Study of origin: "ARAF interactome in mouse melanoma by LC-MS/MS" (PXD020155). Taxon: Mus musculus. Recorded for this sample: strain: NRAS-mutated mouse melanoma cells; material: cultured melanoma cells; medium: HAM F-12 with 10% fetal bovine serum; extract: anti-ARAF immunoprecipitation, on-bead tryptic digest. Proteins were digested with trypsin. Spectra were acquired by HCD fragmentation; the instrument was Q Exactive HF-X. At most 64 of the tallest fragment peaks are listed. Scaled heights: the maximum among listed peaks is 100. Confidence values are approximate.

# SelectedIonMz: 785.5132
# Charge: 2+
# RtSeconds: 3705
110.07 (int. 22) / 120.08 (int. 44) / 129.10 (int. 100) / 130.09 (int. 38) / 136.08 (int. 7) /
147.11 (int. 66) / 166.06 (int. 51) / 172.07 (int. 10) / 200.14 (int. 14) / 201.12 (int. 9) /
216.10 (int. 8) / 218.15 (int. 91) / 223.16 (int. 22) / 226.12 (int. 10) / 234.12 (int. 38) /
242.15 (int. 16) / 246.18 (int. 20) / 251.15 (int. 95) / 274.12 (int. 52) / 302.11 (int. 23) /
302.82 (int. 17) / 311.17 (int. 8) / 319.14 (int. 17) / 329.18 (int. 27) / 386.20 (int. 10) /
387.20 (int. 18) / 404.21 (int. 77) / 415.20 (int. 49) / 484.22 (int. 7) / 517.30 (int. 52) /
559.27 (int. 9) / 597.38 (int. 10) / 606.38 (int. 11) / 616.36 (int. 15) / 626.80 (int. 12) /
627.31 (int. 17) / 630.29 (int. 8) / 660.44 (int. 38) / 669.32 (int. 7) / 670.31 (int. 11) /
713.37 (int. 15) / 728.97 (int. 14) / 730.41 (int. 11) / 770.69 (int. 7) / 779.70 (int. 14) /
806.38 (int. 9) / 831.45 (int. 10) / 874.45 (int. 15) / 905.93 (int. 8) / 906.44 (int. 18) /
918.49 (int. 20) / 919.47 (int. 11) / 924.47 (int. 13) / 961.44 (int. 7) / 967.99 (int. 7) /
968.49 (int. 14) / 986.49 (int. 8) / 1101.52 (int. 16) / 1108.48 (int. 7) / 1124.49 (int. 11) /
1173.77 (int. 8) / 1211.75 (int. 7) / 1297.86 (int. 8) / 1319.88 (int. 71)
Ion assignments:
110.07,immonium H
129.10,y1-H2O
130.09,y1-NH3
147.11,y1
223.16,a2
246.18,y2
251.15,b2
597.38,b11-H2O++
606.38,b11++
660.44,y12++
728.97,y13++
1211.75,b11
1319.88,y12
Candidates:
1. IHPLVRLPLATIVK (prob. 0.90)
Mods: none
Formula: C75H132N20O16
Mass error: -0.7 ppm
Intensity explained: 35%
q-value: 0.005
Source protein: Metastasis-associated protein MTA2 (Mta2, Q9R190)
Species: Mus musculus
Observed mass: 1569.012 Da
Stretches of unproven order: P3-T11